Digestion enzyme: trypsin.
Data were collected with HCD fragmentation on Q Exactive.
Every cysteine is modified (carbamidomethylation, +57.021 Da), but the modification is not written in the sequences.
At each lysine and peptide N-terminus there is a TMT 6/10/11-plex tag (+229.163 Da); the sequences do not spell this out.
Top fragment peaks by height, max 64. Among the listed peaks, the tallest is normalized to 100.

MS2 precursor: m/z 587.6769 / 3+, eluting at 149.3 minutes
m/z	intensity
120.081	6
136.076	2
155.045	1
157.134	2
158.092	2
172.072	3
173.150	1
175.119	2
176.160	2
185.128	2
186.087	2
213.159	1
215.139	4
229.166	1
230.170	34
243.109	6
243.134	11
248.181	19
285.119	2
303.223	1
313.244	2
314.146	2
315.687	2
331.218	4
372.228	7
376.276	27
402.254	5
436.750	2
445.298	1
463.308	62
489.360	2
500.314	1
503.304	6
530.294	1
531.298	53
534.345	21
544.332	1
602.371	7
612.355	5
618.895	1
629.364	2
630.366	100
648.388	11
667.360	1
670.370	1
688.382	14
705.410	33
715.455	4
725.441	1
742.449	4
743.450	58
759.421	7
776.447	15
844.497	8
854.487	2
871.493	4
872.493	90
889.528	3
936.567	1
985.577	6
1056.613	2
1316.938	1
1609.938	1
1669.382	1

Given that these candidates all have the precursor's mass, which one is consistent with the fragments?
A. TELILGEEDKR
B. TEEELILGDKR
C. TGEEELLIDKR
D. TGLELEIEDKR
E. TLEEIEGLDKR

Best fit: D
Matching the b and y ions to the spectrum gives 4 for A, 2 for B, 2 for C, 8 for D and 2 for E.

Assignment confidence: 99%
Peak assignments:
y1	175.119
y4	776.447
y5	889.528
b1	331.218
b4	630.366
b5	743.450
b6	872.493
b7	985.577
y1-NH3	158.092
y4-NH3	759.421
b4-H2O	612.355
b5-H2O	725.441
b6-H2O	854.487
a1	303.223
a4	602.371
a5	715.455
a6	844.497
LE-CO internal	215.139
LE internal	243.134
tag ion	230.170